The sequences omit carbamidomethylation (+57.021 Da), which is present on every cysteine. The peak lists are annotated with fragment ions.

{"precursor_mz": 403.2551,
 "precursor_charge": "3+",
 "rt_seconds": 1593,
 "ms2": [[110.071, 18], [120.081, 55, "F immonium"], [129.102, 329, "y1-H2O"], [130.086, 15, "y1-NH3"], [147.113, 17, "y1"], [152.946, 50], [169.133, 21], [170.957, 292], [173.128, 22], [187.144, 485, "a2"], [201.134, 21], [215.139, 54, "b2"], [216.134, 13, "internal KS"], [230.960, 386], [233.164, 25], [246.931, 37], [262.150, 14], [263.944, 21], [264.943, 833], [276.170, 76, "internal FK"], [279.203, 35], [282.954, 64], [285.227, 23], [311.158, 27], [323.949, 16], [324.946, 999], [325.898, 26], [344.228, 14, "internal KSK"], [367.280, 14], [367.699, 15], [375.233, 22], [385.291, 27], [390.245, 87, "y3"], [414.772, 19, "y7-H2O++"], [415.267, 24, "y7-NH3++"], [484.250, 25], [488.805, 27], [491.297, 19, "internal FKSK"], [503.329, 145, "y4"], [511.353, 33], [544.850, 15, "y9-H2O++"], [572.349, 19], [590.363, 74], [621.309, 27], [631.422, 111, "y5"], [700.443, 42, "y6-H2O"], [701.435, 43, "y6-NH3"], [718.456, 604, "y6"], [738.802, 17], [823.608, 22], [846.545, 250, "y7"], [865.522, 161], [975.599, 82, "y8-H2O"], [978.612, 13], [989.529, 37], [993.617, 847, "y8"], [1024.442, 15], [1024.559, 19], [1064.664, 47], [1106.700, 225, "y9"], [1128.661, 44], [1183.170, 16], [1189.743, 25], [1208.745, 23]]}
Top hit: TLFKSKISRK
Estimated confidence: 0.99
Elemental formula: C55H98N16O14
Theoretical neutral mass: 1206.7448 Da
Matched intensity: 49%
Bonds covered: 8 of 9
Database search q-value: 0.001
From protein: Septin-9 (SEPTIN9, Q9UHD8)
Species: Homo sapiens
Precursor neutral mass: 1206.743 Da
Stretches of unproven order: S8-R9

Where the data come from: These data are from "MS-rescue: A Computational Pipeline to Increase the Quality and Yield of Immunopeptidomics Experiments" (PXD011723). This one is from Homo sapiens. No protease was added before measurement. The mass spectrometer was Orbitrap Fusion Lumos.